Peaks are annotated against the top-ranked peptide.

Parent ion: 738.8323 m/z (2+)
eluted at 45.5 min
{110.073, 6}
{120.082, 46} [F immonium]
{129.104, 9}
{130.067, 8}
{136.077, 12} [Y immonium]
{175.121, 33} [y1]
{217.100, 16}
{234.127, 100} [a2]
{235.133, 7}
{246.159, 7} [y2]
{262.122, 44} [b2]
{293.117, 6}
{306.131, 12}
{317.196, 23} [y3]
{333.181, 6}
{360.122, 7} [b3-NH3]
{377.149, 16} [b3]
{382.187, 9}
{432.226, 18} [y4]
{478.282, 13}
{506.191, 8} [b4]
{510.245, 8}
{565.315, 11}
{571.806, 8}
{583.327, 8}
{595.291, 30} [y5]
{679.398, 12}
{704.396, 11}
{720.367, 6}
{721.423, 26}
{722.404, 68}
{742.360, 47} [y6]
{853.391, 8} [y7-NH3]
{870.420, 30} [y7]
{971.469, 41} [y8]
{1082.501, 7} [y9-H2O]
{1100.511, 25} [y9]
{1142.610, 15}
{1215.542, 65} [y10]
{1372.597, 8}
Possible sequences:
- NFDETQFYDAAR (prob. 99%)
PTMs: none
Explained intensity: 68%
Cleavages seen: 10 of 11
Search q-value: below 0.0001
From protein: HAD-IIB family hydrolase (KIJ07_00760, A0ABS7V1V7)
Position in protein: 161-172
Species: Leuconostoc gelidum
Observed mass: 1475.650 Da

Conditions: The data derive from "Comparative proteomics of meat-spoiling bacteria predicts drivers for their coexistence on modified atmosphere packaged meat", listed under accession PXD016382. Conditions of this sample: material: bacterial cells; medium: meat simulation medium; time: exponential growth phase. The digest was prepared with trypsin. Instrument = Q Exactive HF-X; fragmentation = HCD.